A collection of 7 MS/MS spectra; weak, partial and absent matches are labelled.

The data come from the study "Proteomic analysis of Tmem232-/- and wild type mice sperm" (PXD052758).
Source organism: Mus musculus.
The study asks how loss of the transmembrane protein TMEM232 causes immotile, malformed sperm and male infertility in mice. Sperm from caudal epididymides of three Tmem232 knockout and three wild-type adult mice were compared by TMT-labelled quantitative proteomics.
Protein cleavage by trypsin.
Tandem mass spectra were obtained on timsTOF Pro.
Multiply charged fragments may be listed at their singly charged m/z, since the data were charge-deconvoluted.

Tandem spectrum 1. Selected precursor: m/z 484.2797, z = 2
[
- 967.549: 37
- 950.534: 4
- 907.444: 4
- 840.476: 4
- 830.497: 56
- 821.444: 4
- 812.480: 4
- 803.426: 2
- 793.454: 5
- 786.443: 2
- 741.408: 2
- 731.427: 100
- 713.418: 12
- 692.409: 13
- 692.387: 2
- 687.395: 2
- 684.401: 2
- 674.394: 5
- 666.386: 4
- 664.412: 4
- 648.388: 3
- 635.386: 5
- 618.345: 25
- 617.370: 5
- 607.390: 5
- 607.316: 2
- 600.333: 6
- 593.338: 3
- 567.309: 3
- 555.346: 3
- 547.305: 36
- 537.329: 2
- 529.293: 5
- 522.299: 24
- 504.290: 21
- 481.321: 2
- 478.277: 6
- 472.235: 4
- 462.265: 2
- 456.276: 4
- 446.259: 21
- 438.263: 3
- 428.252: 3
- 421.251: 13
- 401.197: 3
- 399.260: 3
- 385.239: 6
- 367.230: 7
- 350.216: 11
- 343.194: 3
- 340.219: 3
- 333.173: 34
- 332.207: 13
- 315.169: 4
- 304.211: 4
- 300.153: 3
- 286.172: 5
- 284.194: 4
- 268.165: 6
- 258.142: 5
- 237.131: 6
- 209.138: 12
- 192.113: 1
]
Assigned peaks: y3+ (333.17); y4+ (446.26); y5+ (547.31); y6+ (618.35); y7+ (731.43); y8+ (830.50); b2+ (237.13); b3+ (350.22); b4+ (421.25); b5+ (522.30); b6+ (635.39); b7+ (692.41); b8+ (821.44); y2-H2O+ (258.14); y3-H2O+ (315.17); y4-H2O+ (428.25); y5-H2O+ (529.29); y6-H2O+ (600.33); y7-H2O+ (713.42); y8-H2O+ (812.48); b3-H2O+ (332.21); b5-H2O+ (504.29); b6-H2O+ (617.37); b7-H2O+ (674.39); b8-H2O+ (803.43); a2+ (209.14); a6+ (607.39); a7+ (664.41); a8+ (793.45); prec+ (967.55); int(LAT-H2O) (268.17); int(VLA) (284.19); int(LAT) (286.17); int(LGE) (300.15); int(ATLG) (343.19); int(VLAT) (385.24); int(LATL) (399.26); int(TLGE) (401.20)
Leading candidate: HVLATLGEK
Posterior probability: 99%
Precursor mass error: -5.1 ppm
Intensity explained: 87%
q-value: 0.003
Residues the ladder does not order: none

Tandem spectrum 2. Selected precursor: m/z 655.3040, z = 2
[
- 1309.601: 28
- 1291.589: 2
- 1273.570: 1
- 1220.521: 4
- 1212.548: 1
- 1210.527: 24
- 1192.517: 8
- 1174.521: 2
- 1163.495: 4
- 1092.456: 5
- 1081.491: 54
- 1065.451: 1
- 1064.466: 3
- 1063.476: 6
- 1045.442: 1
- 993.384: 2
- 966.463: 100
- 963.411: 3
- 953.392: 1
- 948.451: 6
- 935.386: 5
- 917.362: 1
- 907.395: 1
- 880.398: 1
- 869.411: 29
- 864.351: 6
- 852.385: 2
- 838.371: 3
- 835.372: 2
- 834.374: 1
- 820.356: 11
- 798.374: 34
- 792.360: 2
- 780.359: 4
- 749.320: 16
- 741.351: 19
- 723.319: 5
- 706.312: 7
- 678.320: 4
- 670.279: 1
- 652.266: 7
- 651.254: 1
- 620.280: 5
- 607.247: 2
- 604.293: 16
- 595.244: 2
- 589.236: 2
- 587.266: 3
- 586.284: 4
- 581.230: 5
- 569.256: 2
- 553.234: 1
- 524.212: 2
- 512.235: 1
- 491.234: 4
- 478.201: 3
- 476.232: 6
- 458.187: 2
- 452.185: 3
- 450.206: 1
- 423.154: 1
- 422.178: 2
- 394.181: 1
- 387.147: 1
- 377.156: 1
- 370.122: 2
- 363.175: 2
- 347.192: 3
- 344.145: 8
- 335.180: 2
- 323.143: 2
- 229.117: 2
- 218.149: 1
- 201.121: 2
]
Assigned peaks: y2+ (218.15); y3+ (347.19); y4+ (476.23); y5+ (604.29); b5+ (706.31); b6+ (834.37); b7+ (963.41); b8+ (1092.46); b9+ (1163.50); y2-NH3+ (201.12); y5-H2O+ (586.28); y5-NH3+ (587.27); a5+ (678.32); a8+ (1064.47); prec+ (1309.60)
Leading candidate: DWEKFQEEAK
Posterior probability: 80%

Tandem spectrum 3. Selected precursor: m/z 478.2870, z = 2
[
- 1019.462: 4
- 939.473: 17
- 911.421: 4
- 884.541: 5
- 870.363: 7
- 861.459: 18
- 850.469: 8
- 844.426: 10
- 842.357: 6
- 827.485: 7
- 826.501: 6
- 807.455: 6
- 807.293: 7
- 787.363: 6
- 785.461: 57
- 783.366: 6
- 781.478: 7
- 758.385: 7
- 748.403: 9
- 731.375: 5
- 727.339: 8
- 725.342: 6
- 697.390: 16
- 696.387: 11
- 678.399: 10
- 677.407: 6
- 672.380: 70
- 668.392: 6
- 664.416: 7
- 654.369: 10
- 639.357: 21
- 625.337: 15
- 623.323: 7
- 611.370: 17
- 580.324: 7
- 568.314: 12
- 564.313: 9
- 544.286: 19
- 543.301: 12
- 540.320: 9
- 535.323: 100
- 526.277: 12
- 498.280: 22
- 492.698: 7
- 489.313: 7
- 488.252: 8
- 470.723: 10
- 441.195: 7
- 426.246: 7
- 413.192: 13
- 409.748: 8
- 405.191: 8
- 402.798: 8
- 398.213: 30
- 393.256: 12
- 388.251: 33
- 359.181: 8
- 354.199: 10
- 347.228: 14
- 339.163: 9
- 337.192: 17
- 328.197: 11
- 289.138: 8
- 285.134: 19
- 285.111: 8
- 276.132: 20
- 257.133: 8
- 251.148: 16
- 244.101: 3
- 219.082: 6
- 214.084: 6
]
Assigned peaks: y4+ (388.25); y5+ (535.32); y6+ (672.38); y7+ (785.46); y8+ (884.54); b5+ (568.31); b6+ (639.36); b7+ (696.39); int(FAG) (276.13); int(HFAG) (413.19)
Leading candidate: AVIHFAGLK
Posterior probability: 98%
Precursor mass error: -5.9 ppm
Intensity explained: 37%
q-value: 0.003
Taxon: Mus musculus
Residues the ladder does not order: L8-K9

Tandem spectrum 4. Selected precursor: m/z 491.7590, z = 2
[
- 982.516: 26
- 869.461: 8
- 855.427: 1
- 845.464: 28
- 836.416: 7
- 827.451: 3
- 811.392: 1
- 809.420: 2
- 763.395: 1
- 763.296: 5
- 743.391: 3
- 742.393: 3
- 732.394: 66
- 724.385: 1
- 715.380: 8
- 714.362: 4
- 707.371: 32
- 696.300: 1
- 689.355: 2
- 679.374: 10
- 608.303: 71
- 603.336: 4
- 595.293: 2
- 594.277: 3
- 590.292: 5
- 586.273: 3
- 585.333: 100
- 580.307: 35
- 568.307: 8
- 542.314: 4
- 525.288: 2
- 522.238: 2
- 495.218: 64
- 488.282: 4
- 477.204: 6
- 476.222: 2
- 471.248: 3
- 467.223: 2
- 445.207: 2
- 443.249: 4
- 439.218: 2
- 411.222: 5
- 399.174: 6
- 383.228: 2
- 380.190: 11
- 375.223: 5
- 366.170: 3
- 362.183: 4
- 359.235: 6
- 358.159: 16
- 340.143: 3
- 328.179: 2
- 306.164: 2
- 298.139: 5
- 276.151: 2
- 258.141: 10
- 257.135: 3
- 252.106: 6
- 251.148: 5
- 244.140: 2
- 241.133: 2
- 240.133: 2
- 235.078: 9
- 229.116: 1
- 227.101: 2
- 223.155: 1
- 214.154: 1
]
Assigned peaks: y2+ (276.15); y3+ (375.22); y5+ (603.34); y7+ (845.46); b2+ (251.15); b3+ (380.19); b4+ (495.22); b5+ (608.30); b6+ (707.37); b7+ (836.42); y2-H2O+ (258.14); y5-H2O+ (585.33); y6-H2O+ (714.36); y7-H2O+ (827.45); b3-H2O+ (362.18); b4-H2O+ (477.20); b5-H2O+ (590.29); b6-H2O+ (689.36); a2+ (223.16); a4+ (467.22); a5+ (580.31); a6+ (679.37); prec+ (982.52); int(DI) (229.12); int(LED) (358.16)
Leading candidate: HLEDIVEK
Posterior probability: 95%
Precursor mass error: -9.8 ppm
Intensity explained: 70%
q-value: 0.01
Taxon: Mus musculus
Residues the ladder does not order: none

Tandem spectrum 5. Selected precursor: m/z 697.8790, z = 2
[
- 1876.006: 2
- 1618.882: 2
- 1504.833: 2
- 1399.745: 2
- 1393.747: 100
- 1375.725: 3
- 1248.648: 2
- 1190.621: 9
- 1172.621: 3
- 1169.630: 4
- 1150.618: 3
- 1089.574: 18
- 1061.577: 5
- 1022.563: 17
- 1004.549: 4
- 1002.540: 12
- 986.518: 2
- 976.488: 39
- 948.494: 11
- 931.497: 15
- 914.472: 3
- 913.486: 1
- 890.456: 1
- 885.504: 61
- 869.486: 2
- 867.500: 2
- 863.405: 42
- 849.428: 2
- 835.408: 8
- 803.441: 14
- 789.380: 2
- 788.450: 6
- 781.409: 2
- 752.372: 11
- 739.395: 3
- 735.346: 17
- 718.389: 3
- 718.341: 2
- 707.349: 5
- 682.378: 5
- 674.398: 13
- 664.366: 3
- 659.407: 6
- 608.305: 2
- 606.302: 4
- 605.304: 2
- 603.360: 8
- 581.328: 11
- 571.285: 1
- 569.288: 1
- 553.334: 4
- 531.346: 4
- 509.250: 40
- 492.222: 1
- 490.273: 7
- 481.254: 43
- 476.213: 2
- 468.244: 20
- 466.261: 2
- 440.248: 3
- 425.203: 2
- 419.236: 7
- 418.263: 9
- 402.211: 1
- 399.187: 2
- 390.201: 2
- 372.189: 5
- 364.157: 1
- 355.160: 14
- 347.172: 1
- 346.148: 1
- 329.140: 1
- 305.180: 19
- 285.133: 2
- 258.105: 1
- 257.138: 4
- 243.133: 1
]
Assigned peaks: none made
Leading candidate: unassigned

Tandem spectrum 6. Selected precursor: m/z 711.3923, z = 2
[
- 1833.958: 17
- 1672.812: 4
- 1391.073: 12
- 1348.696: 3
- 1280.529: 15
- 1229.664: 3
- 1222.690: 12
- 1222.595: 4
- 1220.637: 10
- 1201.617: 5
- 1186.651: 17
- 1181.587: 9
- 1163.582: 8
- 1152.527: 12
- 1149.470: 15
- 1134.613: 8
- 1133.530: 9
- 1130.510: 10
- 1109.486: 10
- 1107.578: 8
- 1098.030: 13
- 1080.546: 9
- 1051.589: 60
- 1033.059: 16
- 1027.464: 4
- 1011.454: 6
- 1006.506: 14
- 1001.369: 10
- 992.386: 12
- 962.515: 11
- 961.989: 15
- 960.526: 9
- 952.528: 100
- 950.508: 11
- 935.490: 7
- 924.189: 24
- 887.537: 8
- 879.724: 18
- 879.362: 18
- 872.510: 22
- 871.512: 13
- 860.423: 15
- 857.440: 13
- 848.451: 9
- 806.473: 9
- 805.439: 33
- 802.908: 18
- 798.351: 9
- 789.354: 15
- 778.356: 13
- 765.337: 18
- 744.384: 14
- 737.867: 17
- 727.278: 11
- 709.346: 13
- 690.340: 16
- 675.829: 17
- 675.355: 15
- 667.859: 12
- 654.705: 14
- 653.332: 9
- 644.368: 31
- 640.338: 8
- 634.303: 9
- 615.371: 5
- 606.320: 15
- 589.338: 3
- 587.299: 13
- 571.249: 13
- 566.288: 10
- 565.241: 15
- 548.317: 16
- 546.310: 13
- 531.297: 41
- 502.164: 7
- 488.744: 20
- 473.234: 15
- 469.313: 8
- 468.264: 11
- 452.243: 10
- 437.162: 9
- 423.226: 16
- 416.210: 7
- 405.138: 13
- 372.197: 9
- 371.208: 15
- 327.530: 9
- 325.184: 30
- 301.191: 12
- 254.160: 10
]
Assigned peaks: none made
Leading candidate: no confident match

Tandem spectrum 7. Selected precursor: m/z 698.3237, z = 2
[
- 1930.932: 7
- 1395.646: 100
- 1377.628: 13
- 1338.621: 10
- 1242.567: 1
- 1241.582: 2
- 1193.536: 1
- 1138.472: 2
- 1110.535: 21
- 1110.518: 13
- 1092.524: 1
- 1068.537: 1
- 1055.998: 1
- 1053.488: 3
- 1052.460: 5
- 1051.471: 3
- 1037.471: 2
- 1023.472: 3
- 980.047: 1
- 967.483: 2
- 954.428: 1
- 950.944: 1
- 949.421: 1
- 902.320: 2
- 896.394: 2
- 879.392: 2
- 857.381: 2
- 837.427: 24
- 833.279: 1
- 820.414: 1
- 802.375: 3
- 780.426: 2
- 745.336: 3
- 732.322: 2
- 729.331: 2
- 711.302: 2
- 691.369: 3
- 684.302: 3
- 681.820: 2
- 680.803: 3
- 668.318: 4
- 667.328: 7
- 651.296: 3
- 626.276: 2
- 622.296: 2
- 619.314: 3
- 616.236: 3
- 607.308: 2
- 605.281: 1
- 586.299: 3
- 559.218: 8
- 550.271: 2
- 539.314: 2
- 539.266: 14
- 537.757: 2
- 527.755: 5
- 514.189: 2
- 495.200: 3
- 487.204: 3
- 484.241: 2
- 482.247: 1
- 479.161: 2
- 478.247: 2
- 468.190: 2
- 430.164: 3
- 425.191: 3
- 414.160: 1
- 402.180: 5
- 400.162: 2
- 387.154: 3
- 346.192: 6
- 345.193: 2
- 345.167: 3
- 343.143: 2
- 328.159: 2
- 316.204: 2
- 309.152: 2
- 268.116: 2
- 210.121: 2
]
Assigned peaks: none made
Leading candidate: none found